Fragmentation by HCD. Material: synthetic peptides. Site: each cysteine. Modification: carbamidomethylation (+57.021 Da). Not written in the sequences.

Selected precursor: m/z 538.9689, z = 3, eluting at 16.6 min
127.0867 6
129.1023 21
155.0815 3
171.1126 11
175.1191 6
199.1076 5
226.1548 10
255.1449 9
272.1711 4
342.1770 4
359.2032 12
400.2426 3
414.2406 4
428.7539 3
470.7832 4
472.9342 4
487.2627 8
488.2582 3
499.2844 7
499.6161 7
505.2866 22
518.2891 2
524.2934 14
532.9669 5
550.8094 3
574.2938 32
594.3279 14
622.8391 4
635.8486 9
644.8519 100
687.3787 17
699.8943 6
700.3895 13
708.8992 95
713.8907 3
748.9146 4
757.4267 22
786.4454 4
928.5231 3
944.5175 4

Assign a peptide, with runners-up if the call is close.
TPKTSRASVLSQSPR (99%)

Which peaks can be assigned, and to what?
175.1191 [y1], 272.1711 [y2], 359.2032 [y3], 487.2627 [y4], 574.2938 [y5], 687.3787 [y6], 786.4454 [y7], 944.5175 [y9], 550.8094 [y10²⁺], 594.3279 [y11²⁺], 644.8519 [y12²⁺], 708.8992 [y13²⁺], 472.9342 [y13³⁺], 757.4267 [y14²⁺], 505.2866 [y14³⁺], 199.1076 [b2], 928.5231 [b9], 255.1449 [y2-NH3], 342.1770 [y3-NH3], 635.8486 [y12-H2O²⁺], 699.8943 [y13-H2O²⁺], 700.3895 [y13-NH3²⁺], 748.9146 [y14-NH3²⁺], 171.1126 [a2], 532.9669 [p-H2O³⁺], 226.1548 [int PK]